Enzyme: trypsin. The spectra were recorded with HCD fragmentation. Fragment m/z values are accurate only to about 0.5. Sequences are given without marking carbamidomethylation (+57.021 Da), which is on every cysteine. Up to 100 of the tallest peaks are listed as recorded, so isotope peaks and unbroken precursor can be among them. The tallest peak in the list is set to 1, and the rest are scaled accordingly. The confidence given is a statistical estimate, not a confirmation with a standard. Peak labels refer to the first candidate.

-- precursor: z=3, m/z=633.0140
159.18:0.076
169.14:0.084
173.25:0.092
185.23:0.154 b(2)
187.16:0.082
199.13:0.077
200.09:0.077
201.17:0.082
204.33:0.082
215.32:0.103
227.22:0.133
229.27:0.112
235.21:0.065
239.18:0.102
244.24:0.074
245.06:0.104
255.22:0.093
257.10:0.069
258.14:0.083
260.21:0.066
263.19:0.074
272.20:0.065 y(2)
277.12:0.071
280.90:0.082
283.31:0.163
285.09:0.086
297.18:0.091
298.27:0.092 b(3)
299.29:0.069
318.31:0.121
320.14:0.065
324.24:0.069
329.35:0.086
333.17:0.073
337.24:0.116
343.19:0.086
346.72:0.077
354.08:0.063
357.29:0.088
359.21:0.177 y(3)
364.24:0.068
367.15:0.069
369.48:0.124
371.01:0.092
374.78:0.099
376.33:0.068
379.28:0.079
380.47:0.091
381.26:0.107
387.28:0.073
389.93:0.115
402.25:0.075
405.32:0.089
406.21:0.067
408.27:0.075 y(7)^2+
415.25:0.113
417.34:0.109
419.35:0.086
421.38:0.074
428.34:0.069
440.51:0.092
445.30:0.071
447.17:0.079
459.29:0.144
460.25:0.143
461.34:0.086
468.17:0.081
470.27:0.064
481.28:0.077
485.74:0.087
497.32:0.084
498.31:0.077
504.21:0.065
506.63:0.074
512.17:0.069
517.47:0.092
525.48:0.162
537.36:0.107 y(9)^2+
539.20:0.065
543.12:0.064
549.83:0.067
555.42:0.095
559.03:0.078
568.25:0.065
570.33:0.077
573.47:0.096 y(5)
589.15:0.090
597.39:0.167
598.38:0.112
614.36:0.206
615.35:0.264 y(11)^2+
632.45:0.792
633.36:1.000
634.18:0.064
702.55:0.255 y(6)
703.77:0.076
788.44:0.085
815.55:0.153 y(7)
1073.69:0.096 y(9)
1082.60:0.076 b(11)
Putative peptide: IAILAADGVEEIELTSPR (confidence 99%)
Theoretical neutral mass: 1896.0204 Da; Matched intensity: 15%; Bond coverage: 9 of 17; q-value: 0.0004; Source protein: Protease I (DR_1199, Q9RV31); Position in protein: 12-29; Organism: Deinococcus radiodurans; Measured neutral mass: 1896.020 Da; Residues whose order the peaks leave open: I1-A2, L4-D7, G8-V9, L14-T15, P17-R18